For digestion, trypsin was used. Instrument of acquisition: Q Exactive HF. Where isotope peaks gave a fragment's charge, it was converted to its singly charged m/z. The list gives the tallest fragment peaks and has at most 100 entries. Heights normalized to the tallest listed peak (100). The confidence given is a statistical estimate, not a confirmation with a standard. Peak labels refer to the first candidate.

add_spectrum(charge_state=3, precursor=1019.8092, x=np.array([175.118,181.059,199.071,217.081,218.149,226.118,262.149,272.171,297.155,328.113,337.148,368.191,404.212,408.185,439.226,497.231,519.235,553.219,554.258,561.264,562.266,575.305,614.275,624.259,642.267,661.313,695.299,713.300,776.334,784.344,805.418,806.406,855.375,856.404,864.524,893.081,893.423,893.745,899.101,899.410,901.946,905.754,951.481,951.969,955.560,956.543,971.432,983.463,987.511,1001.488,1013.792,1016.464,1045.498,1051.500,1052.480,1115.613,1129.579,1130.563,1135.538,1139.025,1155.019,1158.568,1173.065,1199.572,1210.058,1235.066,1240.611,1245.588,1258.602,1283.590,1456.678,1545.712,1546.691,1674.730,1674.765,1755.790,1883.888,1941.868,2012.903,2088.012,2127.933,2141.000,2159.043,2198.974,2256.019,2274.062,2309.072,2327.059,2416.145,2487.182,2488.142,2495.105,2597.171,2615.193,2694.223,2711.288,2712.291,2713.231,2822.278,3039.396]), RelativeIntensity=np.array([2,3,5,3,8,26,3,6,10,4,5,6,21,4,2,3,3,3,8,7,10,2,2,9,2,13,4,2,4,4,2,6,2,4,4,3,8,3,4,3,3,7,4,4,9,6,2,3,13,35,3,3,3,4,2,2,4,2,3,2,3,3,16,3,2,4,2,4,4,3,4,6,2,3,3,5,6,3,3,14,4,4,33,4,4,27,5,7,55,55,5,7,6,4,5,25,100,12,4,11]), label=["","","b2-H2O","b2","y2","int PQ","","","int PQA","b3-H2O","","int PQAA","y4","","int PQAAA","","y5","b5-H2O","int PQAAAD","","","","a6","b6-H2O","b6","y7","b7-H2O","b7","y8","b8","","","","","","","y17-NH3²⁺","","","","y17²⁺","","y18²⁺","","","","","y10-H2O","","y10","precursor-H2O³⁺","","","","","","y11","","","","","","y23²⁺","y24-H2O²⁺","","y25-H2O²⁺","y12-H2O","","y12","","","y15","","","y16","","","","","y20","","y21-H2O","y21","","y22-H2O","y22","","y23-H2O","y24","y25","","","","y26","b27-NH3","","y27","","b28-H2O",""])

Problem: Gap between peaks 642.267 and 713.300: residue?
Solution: It works out to 71.033, which fits alanine (A) (residue mass 71.037).

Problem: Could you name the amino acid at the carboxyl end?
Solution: Lysine, K.

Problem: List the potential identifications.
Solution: ESEPQAAADAGEVKESAEEKPKDAADGEAK
How sure: 99%

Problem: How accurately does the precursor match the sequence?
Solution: The error is 0.0 ppm relative to the theoretical m/z of 1019.8092.